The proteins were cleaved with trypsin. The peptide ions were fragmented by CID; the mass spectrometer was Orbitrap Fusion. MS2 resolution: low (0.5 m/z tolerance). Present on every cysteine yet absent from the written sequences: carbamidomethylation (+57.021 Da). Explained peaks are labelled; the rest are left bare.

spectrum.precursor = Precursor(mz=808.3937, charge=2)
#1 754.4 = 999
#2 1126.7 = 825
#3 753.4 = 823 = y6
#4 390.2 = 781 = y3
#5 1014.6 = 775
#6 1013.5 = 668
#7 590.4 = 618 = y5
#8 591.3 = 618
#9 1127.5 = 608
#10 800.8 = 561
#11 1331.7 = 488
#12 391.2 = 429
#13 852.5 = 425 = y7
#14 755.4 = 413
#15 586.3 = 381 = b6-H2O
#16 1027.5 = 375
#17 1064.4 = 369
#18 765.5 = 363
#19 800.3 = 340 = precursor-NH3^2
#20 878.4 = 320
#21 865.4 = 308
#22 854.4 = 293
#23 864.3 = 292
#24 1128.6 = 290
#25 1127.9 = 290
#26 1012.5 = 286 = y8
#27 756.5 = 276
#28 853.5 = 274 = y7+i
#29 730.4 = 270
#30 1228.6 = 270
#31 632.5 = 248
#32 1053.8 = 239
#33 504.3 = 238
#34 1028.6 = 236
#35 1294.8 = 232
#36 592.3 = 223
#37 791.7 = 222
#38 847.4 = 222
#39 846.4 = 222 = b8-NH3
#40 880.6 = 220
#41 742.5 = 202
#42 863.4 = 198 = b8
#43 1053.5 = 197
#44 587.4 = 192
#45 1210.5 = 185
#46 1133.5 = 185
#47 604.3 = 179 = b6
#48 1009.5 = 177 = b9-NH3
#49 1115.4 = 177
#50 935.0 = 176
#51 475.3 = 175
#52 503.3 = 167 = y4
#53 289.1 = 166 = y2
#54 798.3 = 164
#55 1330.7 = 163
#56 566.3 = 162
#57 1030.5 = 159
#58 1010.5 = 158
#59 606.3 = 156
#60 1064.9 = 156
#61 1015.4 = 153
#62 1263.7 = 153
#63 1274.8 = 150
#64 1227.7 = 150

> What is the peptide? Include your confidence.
{"TGQGFLCVYSITNR": "confident"}

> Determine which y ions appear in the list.
y2, y3, y4, y5, y6, y7 and y8.

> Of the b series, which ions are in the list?
b6 and b8.